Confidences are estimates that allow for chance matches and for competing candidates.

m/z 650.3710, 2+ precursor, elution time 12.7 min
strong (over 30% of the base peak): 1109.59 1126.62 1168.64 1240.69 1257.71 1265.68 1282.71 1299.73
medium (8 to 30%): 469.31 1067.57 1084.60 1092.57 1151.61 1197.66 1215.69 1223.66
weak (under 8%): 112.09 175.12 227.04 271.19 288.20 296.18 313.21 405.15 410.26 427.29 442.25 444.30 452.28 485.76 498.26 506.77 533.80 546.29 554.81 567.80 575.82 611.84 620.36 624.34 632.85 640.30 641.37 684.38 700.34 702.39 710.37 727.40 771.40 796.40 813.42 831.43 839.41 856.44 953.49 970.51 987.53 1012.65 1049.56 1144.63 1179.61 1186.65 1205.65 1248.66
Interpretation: RRREEERRL
Probability: 0.99
Modifications: none
Formula: C51H94N24O16
Calculated monoisotopic mass: 1298.7280 Da
Error: -0.4 ppm
Intensity explained: 32%
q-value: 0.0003
From protein: Eukaryotic translation initiation factor 3 subunit A (EIF3A, Q14152)
Protein's organism: Homo sapiens
Measured neutral mass: 1298.727 Da
Order not shown by the fragments: none
Peak identities: {"y_2+": 288.20, "y_3+": 444.30, "y_5+": 702.39, "y_6+": 831.43, "y_7+": 987.53, "b_2+": 313.21, "b_3+": 469.31, "b_5+": 727.40, "b_6+": 856.44, "b_7++": 506.77, "b_8+": 1168.64, "y_5-H2O+": 684.38, "y_6-H2O+": 813.42, "y_7-NH3+": 970.51, "y_7-NH3++": 485.76, "b_2-NH3+": 296.18, "b_3-NH3+": 452.28, "b_5-NH3+": 710.37, "b_6-NH3+": 839.41, "b_7-NH3++": 498.26, "b_8-NH3+": 1151.61, "b_8-H2O++": 575.82, "parent-H2O++": 641.37, "parent+": 1299.73, "internal RRE": 442.25, "Imm-R-NH3": 112.09}

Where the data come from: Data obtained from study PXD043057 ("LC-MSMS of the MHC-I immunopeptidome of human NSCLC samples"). Derived from Homo sapiens. Experimental condition: material: lung tumor tissue; clinical group: non-small cell lung carcinoma; extract: MHC class I immunoprecipitation (W6/32), eluted peptides. Measurement was carried out with no protease digestion. The mass spectrometer used for acquisition was orbitrap.